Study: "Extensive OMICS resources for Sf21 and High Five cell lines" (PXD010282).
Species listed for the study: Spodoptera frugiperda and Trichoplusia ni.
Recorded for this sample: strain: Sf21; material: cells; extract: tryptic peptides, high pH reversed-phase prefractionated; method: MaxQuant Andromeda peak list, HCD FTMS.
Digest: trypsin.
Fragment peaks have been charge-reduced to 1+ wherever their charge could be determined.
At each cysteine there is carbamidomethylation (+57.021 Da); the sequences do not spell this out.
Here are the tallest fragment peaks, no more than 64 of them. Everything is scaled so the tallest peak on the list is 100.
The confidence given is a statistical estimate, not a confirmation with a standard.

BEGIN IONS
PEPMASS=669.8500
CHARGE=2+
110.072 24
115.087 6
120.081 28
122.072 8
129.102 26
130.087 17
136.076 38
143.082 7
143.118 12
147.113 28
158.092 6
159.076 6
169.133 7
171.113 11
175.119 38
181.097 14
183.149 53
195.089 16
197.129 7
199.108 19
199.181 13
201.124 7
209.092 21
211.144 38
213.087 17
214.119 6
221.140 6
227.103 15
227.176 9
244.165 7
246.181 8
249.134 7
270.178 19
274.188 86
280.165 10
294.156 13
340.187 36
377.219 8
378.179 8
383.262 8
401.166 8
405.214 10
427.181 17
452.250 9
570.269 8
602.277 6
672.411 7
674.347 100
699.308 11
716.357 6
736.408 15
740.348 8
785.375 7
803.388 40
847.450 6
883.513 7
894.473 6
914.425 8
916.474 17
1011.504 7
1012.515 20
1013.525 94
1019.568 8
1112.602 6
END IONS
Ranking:
1) EPVPLEPTSDVR | 0.99
Molecular formula: C58H95N15O21; Calculated mass: 1337.6827 Da; Explained intensity: 53%; Backbone bonds with an ion: 7 of 11; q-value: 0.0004
What each peak is: 158.092: y1-NH3+, 169.133: PV-CO internal, 175.119: y1+, 183.149: PL-CO internal, 197.129: PV internal, 199.108: a2+, 209.092: b2-H2O+, 211.144: PL internal, 227.103: b2+, 274.188: y2+, 340.187: PLE internal, 401.166: PTSD internal, 405.214: b4-H2O+, 674.347: y6+, 785.375: y7-H2O+, 803.388: y7+, 916.474: y8+, 1013.525: y9+, 1112.602: y10+